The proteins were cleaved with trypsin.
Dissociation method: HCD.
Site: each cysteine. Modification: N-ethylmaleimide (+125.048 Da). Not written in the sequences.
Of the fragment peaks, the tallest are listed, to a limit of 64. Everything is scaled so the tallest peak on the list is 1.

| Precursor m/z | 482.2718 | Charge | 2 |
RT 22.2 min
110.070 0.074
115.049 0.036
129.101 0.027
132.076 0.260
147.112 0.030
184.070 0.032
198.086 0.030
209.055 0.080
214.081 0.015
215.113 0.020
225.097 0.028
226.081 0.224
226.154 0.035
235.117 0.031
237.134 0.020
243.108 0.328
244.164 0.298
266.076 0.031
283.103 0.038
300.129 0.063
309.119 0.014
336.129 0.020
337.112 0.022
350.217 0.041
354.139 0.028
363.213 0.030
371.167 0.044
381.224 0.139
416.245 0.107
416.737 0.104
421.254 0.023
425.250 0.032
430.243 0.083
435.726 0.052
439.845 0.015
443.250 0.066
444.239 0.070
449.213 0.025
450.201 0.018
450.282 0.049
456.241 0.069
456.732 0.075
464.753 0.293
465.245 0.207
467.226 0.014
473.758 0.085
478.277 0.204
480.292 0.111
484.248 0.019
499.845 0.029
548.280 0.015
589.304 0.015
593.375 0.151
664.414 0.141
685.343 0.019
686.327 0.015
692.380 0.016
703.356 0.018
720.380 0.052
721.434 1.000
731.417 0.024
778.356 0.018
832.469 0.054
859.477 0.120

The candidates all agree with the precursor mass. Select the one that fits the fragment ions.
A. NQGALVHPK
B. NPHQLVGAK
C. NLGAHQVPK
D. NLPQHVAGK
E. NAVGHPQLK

The peptide is NQGALVHPK (A).

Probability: 99%
Fragment annotation:
110.070: H immonium
129.101: y_1-H2O+
147.112: y_1+
215.113: a_2+
225.097: b_2-H2O+
226.081: b_2-NH3+
226.154: y_2-H2O+
235.117: internal-HP
237.134: internal-VH
243.108: b_2+
244.164: y_2+
283.103: b_3-NH3+
300.129: b_3+
350.217: internal-LVH
354.139: b_4-NH3+
363.213: y_3-H2O+
371.167: b_4+
381.224: y_3+
416.737: y_8-NH3++
421.254: internal-ALVH
425.250: y_8++
467.226: b_5-NH3+
473.758: parent-NH3++
480.292: y_4+
484.248: b_5+
593.375: y_5+
664.414: y_6+
692.380: a_7+
703.356: b_7-NH3+
720.380: b_7+
721.434: y_7+
832.469: y_8-NH3+